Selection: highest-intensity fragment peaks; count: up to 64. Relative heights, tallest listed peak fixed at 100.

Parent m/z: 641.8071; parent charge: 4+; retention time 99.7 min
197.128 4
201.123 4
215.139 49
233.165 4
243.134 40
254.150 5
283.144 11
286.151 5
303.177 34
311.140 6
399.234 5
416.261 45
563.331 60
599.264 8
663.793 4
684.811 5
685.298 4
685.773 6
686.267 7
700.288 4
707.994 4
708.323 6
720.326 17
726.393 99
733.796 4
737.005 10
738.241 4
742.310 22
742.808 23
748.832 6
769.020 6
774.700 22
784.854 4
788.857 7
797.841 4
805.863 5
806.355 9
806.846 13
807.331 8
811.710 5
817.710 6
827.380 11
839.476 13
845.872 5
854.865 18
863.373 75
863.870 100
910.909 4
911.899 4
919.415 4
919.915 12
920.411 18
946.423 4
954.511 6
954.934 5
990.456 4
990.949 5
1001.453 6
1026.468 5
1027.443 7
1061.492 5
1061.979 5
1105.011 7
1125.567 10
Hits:
#1 LELSAAAAFNGAGIDGNDIYFLGAR plus a calcium ion in place of two protons (+37.947 Da), site not determined: 90%
Source protein: Outer membrane porin (Pden_2763, A1B5Q3)
Neutral mass: 2563.199 Da
What each peak is: 201.12 = internal-LS, 215.14 = a2, 243.13 = b2, 283.14 = internal-YF-CO, 286.15 = y3-NH3, 303.18 = y3, 311.14 = internal-YF, 399.23 = y4-NH3, 416.26 = y4, 563.33 = y5, 726.39 = y6, 788.86 = y15 2+, 839.48 = y7, 845.87 = y16 2+, 910.91 = y17-NH3 2+, 919.42 = y17 2+, 946.42 = y18-NH3 2+, 954.51 = y8, 954.93 = y18 2+, 990.46 = y19 2+, 990.95 = y19 2+ isotope, 1061.49 = y21 2+, 1105.01 = y22 2+, 1125.57 = y10

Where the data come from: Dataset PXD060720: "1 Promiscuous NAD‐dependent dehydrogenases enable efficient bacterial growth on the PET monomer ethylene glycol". Sample source (organism): Paracoccus denitrificans SD1. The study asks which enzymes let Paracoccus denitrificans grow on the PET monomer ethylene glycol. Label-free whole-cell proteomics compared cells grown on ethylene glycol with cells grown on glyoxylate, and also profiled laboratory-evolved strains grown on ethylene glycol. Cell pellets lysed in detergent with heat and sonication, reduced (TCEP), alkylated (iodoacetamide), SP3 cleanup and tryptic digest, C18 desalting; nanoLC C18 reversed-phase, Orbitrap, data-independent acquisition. Sample conditions: material: cells. The enzyme used for digestion was trypsin. MS2 spectra: HCD, acquired on Orbitrap Exploris 480.